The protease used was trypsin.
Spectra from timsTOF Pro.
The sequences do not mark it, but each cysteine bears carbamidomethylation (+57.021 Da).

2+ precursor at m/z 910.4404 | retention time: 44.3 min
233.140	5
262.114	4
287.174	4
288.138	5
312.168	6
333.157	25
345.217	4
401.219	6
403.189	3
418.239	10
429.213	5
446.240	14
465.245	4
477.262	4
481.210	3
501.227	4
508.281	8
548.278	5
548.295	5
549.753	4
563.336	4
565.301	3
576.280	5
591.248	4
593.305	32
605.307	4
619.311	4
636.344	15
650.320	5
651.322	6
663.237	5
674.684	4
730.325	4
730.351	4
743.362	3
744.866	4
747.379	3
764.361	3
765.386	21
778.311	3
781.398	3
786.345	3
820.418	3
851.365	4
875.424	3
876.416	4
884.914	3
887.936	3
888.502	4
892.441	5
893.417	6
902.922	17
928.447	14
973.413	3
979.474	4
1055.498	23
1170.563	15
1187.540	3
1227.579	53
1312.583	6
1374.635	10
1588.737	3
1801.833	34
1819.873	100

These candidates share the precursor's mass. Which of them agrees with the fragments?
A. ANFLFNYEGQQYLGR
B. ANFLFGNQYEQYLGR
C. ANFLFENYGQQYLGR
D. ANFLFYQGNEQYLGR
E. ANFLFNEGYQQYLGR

Candidate B, ANFLFGNQYEQYLGR.

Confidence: 99%
Fragment assignments: [(508.281, "y4"), (636.344, "y5"), (765.386, "y6"), (928.447, "y7"), (1170.563, "y9"), (1227.579, "y10"), (1374.635, "y11"), (333.157, "b3"), (446.240, "b4"), (593.305, "b5"), (650.320, "b6"), (764.361, "b7"), (892.441, "b8"), (1055.498, "b9"), (1312.583, "b11"), (1588.737, "b13"), (619.311, "y5-NH3"), (747.379, "y6-H2O"), (429.213, "b4-NH3"), (576.280, "b5-NH3"), (1819.873, "prec"), (465.245, "int. FLFG")]